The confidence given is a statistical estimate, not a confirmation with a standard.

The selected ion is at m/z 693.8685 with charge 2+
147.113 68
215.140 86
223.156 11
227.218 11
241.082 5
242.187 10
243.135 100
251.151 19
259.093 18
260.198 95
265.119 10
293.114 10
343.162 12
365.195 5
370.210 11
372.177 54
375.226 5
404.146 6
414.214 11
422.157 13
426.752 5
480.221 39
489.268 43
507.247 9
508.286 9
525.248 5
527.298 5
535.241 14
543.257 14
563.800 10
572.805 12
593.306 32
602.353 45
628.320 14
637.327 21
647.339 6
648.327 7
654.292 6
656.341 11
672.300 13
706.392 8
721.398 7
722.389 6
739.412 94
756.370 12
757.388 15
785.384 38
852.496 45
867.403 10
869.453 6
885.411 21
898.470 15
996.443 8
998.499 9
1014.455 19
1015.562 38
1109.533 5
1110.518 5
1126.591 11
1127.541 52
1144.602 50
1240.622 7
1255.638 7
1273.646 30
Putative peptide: IEEYLHINDLK
Estimated probability: 99%
Alternative assignments: -
Mods: none; Elemental formula: C63H99N15O20; Precursor mass error: +2.4 ppm; Intensity explained: 87%; Cleavages seen: 10 of 10; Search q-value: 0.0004; Measured neutral mass: 1385.722 Da; Peptide ends: one end was not made by the enzyme
What each peak is: y1 = 147.113 | a2 = 215.140 | LH-CO internal = 223.156 | EE-H2O internal = 241.082 | y2-H2O = 242.187 | b2 = 243.135 | LH internal = 251.151 | EE internal = 259.093 | y2 = 260.198 | EY-CO internal = 265.119 | EY internal = 293.114 | IND internal = 343.162 | HIN internal = 365.195 | y6^2+ = 370.210 | b3 = 372.177 | y3 = 375.226 | EEY-H2O internal = 404.146 | YLH internal = 414.214 | EEY internal = 422.157 | y7^2+ = 426.752 | HIND internal = 480.221 | y4 = 489.268 | a4 = 507.247 | y8^2+ = 508.286 | YLHI internal = 527.298 | b4 = 535.241 | EYLH internal = 543.257 | y9-H2O^2+ = 563.800 | y9^2+ = 572.805 | y5 = 602.353 | y10-H2O^2+ = 628.320 | y10^2+ = 637.327 | b5 = 648.327 | y6-H2O = 721.398 | y6-NH3 = 722.389 | y6 = 739.412 | a6 = 757.388 | b6 = 785.384 | y7 = 852.496 | b7 = 898.470 | y8 = 1015.562 | b9-H2O = 1109.533 | b9-NH3 = 1110.518 | y9-H2O = 1126.591 | b9 = 1127.541 | y9 = 1144.602 | b10 = 1240.622 | y10-H2O = 1255.638 | y10 = 1273.646

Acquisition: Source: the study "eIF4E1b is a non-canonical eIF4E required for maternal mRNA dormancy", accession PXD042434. In terms of species, the sample is from Danio rerio. Peptides were generated by digestion with trypsin. Fragmentation type: HCD.